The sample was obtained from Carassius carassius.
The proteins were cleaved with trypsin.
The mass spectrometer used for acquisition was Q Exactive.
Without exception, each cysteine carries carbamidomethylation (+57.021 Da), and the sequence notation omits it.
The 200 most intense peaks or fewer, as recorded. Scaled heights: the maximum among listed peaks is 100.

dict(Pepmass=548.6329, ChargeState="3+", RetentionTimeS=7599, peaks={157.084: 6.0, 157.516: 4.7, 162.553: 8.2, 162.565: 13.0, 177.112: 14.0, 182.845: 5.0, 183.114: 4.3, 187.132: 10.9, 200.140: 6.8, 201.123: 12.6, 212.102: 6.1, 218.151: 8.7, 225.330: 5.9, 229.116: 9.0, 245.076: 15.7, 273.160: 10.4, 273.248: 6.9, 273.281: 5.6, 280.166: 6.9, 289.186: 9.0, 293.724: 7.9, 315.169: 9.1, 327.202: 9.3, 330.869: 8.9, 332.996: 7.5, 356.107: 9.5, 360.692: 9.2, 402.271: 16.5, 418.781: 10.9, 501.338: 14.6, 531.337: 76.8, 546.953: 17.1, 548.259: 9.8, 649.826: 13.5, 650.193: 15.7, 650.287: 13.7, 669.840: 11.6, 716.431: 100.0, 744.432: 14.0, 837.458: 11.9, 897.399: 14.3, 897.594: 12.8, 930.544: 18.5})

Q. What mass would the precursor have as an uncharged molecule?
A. It is 1642.877 Da, since (m/z − 1.00728) × 3 gives that value.

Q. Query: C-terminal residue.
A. K (lysine).

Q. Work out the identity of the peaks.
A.
218.151  y2 +AK
289.186  y3 +A
402.271  y4 +L
501.338  y5 +V
716.431  y7 +SQ
930.544  y9 +TL
229.116  b2 +VE
200.140  y2-H2O
201.123  a2

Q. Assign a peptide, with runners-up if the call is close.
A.
1. VEDEIQTLSQVLAAK	99%

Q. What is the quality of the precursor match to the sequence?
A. The computed m/z is 548.6332; the error is therefore -0.5 ppm.

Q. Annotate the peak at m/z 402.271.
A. m/z 402.271 is labelled y4, which refers to the last 4 residues (LAAK), charge 1+.